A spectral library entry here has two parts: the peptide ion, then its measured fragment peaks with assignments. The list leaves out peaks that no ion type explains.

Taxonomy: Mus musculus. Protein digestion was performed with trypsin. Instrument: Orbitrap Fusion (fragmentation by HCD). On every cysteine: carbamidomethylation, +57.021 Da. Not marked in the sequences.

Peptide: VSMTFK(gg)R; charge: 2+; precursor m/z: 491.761
m=104.053 h=16 imm(M)
m=120.081 h=3 imm(F)
m=159.113 h=18 a2
m=169.096 h=2 b2-H2O
m=175.119 h=14 y1
m=187.108 h=19 b2
m=191.085 h=9 internal SM-CO
m=205.100 h=3 internal MT-CO
m=219.080 h=3 internal SM
m=233.094 h=4 internal MT
m=300.137 h=4 b3-H2O
m=320.128 h=3 internal SMT
m=324.186 h=3 y4-H2O++
m=333.187 h=4 y4++
m=389.704 h=2 y5-H2O++
m=398.709 h=2 y5++
m=400.231 h=4 y2-NH3
m=417.258 h=10 y2
m=433.216 h=3 y6-H2O++
m=547.300 h=3 y3-NH3
m=564.325 h=35 y3
m=647.359 h=2 y4-H2O
m=648.352 h=4 y4-NH3
m=665.373 h=82 y4
m=778.405 h=5 y5-H2O
m=779.394 h=5 y5-NH3
m=796.414 h=70 y5
m=865.434 h=14 y6-H2O
m=883.445 h=100 y6
Confidence in the match: 99%

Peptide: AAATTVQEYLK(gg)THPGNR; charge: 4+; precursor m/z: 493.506
m=115.087 h=43 a2
m=136.076 h=19 imm(Y)
m=143.081 h=44 b2
m=145.097 h=7 internal AT-CO
m=173.092 h=6 internal AT
m=173.128 h=21 internal TV-CO
m=185.092 h=9 internal TT-H2O
m=201.124 h=7 internal TV
m=203.103 h=6 internal TT
m=214.119 h=7 b3
m=222.122 h=7 y4++
m=228.134 h=7 internal VQ
m=258.107 h=8 internal QE
m=346.183 h=7 y3
m=398.202 h=12 b5-H2O
m=426.209 h=6 y4-NH3
m=443.236 h=100 y4
m=462.244 h=23 y7++
m=518.786 h=28 y8++
m=580.295 h=31 y5
m=600.318 h=30 y9++
m=655.833 h=13 y10-H2O++
m=663.335 h=6 y6-H2O
m=664.840 h=29 y10++
m=681.343 h=50 y6
m=719.864 h=23 y11-H2O++
m=720.359 h=50 y11-NH3++
m=728.869 h=26 y11++
m=778.403 h=15 y12++
m=828.926 h=9 y13++
m=923.481 h=22 y7
m=1036.569 h=11 y8
m=1199.620 h=7 y9
Confidence in the match: 99%

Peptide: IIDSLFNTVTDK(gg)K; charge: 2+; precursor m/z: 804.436
m=120.080 h=7 imm(F)
m=129.102 h=7 y1-H2O
m=147.113 h=8 y1
m=199.180 h=77 a2
m=201.124 h=5 internal SL
m=203.065 h=6 internal DS
m=227.175 h=38 b2
m=229.119 h=6 internal ID
m=298.139 h=22 internal IDS-H2O
m=316.152 h=20 internal IDS
m=342.202 h=18 b3
m=358.171 h=8 internal DK(gg)
m=363.164 h=5 internal FNT
m=371.241 h=5 y2-H2O
m=389.251 h=62 y2
m=401.238 h=6 a4
m=411.223 h=33 b4-H2O
m=429.236 h=31 b4
m=459.218 h=8 internal TDK(gg)
m=463.220 h=9 internal DSLF
m=504.279 h=22 y3
m=587.317 h=6 y4-H2O
m=605.326 h=50 y4
m=704.392 h=24 y5
m=787.427 h=6 y6-H2O
m=902.460 h=13 y7-NH3
m=919.483 h=64 y7
m=1048.538 h=8 y8-H2O
m=1049.532 h=13 y8-NH3
m=1066.548 h=100 y8
m=1179.637 h=18 y9
m=1249.650 h=5 y10-NH3
m=1266.669 h=21 y10
m=1363.688 h=10 y11-H2O
m=1364.677 h=12 y11-NH3
m=1381.694 h=59 y11
Confidence in the match: 99%